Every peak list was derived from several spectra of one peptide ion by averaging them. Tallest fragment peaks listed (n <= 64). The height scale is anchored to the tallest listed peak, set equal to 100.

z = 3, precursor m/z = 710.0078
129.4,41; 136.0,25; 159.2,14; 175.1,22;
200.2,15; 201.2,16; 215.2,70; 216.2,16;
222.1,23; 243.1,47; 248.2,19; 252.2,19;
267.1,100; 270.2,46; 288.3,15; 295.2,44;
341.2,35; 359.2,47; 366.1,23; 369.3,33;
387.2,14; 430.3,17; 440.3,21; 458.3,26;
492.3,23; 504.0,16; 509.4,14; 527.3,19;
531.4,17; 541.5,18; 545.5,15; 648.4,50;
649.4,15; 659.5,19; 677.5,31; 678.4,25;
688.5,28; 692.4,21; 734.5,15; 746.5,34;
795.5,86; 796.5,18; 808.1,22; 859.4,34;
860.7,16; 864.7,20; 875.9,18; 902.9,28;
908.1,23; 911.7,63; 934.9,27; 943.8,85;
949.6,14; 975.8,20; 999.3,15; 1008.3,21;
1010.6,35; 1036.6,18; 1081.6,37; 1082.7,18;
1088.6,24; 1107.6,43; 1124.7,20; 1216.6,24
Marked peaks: y1+ 175.1, y4+ 531.4, y5+ 659.5, y6+ 746.5, y7+ 859.4, y7++ 430.3, y9+ 1088.6, y10+ 1216.6, y11++ 677.5, y12++ 734.5, y13++ 808.1, y14++ 864.7, y15++ 908.1, y16++ 943.8, y17++ 1008.3, b2+ 243.1, a2+ 215.2
Possible identities:
- LEASLM[+15.9949]NHQNDLSQQLDR (near certain)
Calculated monoisotopic mass: 2127.0015 Da
Explained intensity: 29%
Residues whose order the peaks leave open: N10-D11, Q15-D17

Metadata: Organism of origin: Zea mays. Precursors were fragmented using HCD. Low-resolution MS/MS; allow 0.5 m/z on fragment masses.